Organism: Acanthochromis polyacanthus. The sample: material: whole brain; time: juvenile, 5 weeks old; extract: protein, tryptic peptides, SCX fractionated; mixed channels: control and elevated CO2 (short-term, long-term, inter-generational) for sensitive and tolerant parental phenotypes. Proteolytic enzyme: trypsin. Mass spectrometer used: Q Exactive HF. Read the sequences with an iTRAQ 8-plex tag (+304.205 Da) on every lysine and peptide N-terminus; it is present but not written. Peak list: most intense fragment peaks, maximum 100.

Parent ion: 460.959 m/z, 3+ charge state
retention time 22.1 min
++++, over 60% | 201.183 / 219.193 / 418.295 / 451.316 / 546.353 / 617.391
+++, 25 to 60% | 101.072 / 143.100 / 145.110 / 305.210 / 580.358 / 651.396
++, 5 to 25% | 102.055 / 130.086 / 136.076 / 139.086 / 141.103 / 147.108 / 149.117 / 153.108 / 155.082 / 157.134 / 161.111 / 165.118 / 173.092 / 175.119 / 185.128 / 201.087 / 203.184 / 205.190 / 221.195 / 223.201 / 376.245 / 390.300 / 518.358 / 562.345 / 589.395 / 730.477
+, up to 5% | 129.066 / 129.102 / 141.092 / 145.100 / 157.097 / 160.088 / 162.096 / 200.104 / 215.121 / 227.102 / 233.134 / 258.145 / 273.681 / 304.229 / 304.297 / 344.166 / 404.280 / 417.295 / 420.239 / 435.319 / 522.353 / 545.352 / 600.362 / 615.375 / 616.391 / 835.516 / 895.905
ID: LQAIAEK
Estimated confidence: firm, 98%
PTMs: only the fixed ones; Bonds covered: 6 of 6; Measured neutral mass: 1379.855 Da; Order not shown by the fragments: none
Explained peaks:
mz,ion
451.32,y(1)+ +K
580.36,y(2)+ +E
651.40,y(3)+ +A
835.52,y(5)+ +AI
418.30,b(1)+ +L
546.35,b(2)+ +Q
617.39,b(3)+ +A
730.48,b(4)+ +I
562.35,y(2)-H2O+
600.36,b(3)-NH3+
390.30,a(1)+
518.36,a(2)+
589.40,a(3)+
157.13,internal-AI-CO
173.09,internal-AE-CO
185.13,internal-AI
200.10,internal-QA
201.09,internal-AE
101.07,immonium Q
102.06,immonium E
305.21,intact tag